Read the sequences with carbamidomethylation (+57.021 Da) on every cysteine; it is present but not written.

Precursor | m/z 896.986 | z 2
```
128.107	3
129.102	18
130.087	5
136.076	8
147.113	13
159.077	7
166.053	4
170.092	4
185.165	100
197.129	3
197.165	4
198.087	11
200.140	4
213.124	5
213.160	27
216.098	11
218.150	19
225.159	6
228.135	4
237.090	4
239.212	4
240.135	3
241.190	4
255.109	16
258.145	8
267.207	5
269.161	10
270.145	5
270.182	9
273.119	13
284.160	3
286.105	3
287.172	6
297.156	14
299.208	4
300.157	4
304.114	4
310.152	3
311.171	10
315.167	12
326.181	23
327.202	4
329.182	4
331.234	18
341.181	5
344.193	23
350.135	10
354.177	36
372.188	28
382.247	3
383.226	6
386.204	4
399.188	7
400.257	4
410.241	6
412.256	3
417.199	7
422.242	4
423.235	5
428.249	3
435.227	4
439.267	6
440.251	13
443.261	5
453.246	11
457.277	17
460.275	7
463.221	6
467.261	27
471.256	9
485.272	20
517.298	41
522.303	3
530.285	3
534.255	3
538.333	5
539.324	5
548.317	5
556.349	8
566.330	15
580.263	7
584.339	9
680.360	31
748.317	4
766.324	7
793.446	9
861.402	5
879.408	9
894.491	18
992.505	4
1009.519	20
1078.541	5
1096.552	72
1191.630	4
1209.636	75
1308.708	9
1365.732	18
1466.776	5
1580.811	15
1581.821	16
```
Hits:
#1 VIGGTGVISDTLYGEIAK, probability 0.99
Modified residues: none | Calculated mass: 1791.9618 Da | Cleavages seen: 16 of 17 | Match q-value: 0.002 | Neutral mass: 1791.957 Da
Identified fragments: 129.10 -> y1-H2O, 130.09 -> y1-NH3, 136.08 -> imm(Y), 147.11 -> y1, 159.08 -> internal-GT, 185.17 -> a2, 198.09 -> internal-GGT-H2O, 200.14 -> y2-H2O, 213.16 -> b2, 216.10 -> internal-GGT, 218.15 -> y2, 228.14 -> internal-IGG, 240.14 -> internal-TGV-H2O, 258.15 -> internal-TGV, 270.18 -> b3, 273.12 -> internal-GGTG, 286.11 -> internal-SDT-H2O, 299.21 -> a4, 300.16 -> internal-GEI, 304.11 -> internal-SDT, 315.17 -> internal-GTGV, 327.20 -> b4, 329.18 -> internal-IGGT, 331.23 -> y3, 350.14 -> internal-YGE, 400.26 -> a5, 410.24 -> b5-H2O, 417.20 -> internal-ISDT, 428.25 -> b5, 435.23 -> internal-TLYG, 457.28 -> a6, 460.28 -> y4, 463.22 -> internal-LYGE, 467.26 -> b6-H2O, 485.27 -> b6, 517.30 -> y5, 556.35 -> a7, 566.33 -> b7-H2O, 584.34 -> b7, 680.36 -> y6, 793.45 -> y7, 894.49 -> y8, 1009.52 -> y9, 1078.54 -> y10-H2O, 1096.55 -> y10, 1191.63 -> y11-H2O, 1209.64 -> y11, 1308.71 -> y12, 1365.73 -> y13, 1466.78 -> y14, 1580.81 -> y16, 1581.82 -> y16 M+1

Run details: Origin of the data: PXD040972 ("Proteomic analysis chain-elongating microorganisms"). Experimental condition: organism: Clostridium kluyveri-dominated enrichment culture; material: cell pellet; medium: mineral medium. Proteins were cut into peptides with trypsin. Fragmentation was carried out by HCD, with Q Exactive as the instrument.